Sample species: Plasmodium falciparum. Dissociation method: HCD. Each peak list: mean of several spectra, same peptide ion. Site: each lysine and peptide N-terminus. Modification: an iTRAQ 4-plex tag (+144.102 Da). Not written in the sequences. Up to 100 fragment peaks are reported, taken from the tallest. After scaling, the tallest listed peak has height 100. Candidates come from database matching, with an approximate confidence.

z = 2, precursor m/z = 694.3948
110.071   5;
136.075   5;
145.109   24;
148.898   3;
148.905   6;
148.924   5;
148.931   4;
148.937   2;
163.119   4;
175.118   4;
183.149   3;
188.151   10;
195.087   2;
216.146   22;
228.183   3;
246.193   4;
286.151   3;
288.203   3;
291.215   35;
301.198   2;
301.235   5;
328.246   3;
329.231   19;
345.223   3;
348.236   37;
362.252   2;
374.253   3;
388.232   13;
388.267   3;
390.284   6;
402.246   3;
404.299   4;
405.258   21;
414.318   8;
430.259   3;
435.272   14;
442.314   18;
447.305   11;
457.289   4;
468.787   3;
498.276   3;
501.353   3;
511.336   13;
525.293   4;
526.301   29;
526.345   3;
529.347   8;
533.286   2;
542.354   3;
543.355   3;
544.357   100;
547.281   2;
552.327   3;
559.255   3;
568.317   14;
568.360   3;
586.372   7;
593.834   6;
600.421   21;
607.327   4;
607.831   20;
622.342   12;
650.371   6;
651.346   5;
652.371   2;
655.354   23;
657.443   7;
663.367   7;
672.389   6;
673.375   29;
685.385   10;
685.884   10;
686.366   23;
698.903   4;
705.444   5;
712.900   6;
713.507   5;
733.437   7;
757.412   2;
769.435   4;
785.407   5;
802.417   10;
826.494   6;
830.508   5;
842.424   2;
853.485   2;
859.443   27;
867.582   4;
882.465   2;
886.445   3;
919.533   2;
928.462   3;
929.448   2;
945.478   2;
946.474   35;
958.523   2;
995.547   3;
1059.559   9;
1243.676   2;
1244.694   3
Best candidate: AILSGFSYNK 0.99
Chemical formula: C59[13C]6H102N14[15N]2O17 | Calculated monoisotopic mass: 1386.7751 Da | Share of listed intensity explained: 42% | Residues the ladder does not order: none
Fragment annotation: y1 at 291.215 | y2 at 405.258 | y3 at 568.317 | y4 at 655.354 | y5 at 802.417 | y6 at 859.443 | y7 at 946.474 | y8 at 1059.559 | b1 at 216.146 | b2 at 329.231 | b3 at 442.314 | b4 at 529.347 | b5 at 586.372 | b6 at 733.437 | y2-NH3 at 388.232 | y6-NH3 at 842.424 | y7-H2O at 928.462 | y7-NH3 at 929.448 | b4-H2O at 511.336 | b5-H2O at 568.360 | a1 at 188.151 | a2 at 301.235 | a3 at 414.318 | a4 at 501.353 | a6 at 705.444 | prec-H2O++ at 685.385 | prec-NH3++ at 685.884 | Imm-Y at 136.075 | cleaved tag at 145.109